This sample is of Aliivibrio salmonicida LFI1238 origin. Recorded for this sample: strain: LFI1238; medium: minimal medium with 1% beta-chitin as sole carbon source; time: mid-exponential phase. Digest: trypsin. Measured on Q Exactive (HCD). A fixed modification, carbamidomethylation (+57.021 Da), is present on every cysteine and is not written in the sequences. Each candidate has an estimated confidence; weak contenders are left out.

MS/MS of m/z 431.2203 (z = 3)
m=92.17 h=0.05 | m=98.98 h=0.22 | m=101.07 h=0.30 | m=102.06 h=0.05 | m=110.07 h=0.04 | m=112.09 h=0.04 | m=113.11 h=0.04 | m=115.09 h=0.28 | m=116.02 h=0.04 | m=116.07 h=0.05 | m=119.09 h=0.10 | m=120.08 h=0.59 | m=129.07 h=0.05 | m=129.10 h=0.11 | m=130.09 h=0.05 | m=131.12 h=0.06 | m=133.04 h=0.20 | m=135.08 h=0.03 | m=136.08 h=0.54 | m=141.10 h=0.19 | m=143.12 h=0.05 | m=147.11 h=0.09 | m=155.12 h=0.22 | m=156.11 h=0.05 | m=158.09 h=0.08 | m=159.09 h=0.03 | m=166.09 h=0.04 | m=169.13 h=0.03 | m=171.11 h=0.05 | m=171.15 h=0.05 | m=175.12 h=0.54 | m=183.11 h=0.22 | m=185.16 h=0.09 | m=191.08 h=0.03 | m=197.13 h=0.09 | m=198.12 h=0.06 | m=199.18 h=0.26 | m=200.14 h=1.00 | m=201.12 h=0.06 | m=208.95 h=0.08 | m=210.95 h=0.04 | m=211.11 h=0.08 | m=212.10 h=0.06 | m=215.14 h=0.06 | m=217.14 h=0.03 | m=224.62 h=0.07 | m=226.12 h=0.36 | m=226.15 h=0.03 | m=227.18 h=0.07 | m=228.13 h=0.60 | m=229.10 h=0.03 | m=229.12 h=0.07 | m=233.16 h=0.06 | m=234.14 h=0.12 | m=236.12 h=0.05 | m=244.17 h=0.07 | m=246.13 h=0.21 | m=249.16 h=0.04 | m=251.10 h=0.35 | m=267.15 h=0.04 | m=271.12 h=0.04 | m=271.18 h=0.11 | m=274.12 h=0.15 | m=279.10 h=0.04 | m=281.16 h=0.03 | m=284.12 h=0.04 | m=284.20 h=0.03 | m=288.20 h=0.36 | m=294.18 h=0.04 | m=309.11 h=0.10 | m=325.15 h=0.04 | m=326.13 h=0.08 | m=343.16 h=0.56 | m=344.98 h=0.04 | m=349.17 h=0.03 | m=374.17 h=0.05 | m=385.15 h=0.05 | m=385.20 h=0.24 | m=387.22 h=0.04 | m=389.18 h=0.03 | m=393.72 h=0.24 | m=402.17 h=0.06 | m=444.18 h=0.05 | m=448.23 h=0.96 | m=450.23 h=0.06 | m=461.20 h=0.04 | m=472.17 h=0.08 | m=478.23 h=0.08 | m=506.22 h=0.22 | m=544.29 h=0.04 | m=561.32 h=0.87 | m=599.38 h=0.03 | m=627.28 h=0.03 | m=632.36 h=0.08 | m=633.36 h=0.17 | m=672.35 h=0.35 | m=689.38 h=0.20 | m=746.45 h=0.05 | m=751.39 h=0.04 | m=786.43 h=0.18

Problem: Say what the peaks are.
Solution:
175.12 → y_1 +R
288.20 → y_2 +I
448.23 → y_3 +C
224.62 → y_3++
561.32 → y_4 +L
281.16 → y_4++
689.38 → y_5 +Q
786.43 → y_6 +P
393.72 → y_6++
228.13 → b_2 +NI
343.16 → b_3 +D
506.22 → b_4 +Y
158.09 → y_1-NH3
271.18 → y_2-NH3
544.29 → y_4-NH3
672.35 → y_5-NH3
385.20 → y_6-NH3++
211.11 → b_2-NH3
325.15 → b_3-H2O
326.13 → b_3-NH3
200.14 → a_2
478.23 → a_4
198.12 → internal-PQ-CO
201.12 → internal-ID-CO
226.12 → internal-PQ
229.12 → internal-ID
246.13 → internal-LC-CO
251.10 → internal-DY-CO
274.12 → internal-LC
279.10 → internal-DY
389.18 → internal-YPQ
101.07 → immonium Q
112.09 → immonium R-NH3
133.04 → immonium C(cam)
136.08 → immonium Y

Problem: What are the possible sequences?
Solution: NIDYPQLCIR
Confidence in the match: 99%